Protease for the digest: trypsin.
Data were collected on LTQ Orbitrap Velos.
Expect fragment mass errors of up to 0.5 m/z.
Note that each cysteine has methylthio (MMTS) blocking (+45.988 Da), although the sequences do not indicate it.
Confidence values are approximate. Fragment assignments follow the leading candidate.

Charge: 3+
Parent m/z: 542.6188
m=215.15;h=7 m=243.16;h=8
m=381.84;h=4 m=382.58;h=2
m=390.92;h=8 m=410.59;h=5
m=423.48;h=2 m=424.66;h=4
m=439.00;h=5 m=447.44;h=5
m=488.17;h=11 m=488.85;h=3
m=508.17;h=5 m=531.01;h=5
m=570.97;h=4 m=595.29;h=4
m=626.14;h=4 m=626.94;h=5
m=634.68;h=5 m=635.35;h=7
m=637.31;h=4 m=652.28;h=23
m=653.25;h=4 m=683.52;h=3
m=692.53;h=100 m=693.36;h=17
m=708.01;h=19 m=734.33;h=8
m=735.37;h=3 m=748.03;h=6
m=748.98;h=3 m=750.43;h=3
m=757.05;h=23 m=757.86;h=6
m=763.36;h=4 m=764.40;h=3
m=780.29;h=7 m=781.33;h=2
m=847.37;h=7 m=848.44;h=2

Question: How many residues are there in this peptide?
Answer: A total of 13 residues.

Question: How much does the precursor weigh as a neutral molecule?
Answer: Neutral mass: 1624.835 Da; formula: (m/z − 1.00728) × 3.

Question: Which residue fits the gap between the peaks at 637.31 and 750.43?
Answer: Observed difference: 113.12. Matching residue: leucine or isoleucine (L/I). Residue mass: 113.08.

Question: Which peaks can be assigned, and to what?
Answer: 215.15 a2, 243.16 b2, 508.17 y4, 570.97 y9++, 637.31 y5, 692.53 y11++, 750.43 y6, 757.05 y12++

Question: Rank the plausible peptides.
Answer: LEDQKFDLEYVVK
Estimated confidence: very strong, 99%

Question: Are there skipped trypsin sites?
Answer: 1 found, after K5.

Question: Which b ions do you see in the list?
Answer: b2.

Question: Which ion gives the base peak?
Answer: That's y11++ at m/z 692.53, in other words the last 11 residues (DQKFDLEYVVK), charge 2+.

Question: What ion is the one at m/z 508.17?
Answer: m/z 508.17: y4, the last 4 residues (YVVK), charge 1+.